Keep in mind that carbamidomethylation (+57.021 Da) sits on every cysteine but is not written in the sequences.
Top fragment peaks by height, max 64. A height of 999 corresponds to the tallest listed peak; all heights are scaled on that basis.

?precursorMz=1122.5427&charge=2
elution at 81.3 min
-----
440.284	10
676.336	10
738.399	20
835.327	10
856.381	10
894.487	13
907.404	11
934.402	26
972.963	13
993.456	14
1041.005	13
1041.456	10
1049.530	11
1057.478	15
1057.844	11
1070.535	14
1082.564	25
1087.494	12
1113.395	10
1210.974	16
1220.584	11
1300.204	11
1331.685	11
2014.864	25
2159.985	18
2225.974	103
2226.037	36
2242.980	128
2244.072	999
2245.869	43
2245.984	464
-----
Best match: WGDAGANYVVESTGVFTTIEK (very likely)
Modifications: none | Monoisotopic mass: 2243.0746 Da | Error: -1.7 ppm | Share of listed intensity explained: 51% | Bonds covered: 5 of 20 | Order not fixed by the main ion series: W1-Y8, V10-E11, S12-T13, G14-V15, F16-K21
Peak annotations: [(738.399, "y6"), (835.327, "b8"), (894.487, "y8"), (934.402, "b9"), (1082.564, "y10"), (2244.072, "precursor")]

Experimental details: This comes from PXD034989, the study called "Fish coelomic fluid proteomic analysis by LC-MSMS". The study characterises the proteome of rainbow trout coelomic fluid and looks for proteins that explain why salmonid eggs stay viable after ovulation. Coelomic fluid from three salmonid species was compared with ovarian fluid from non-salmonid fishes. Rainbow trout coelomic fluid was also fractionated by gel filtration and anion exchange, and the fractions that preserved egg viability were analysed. The enzyme used for digestion was trypsin. These spectra were measured on timsTOF Pro.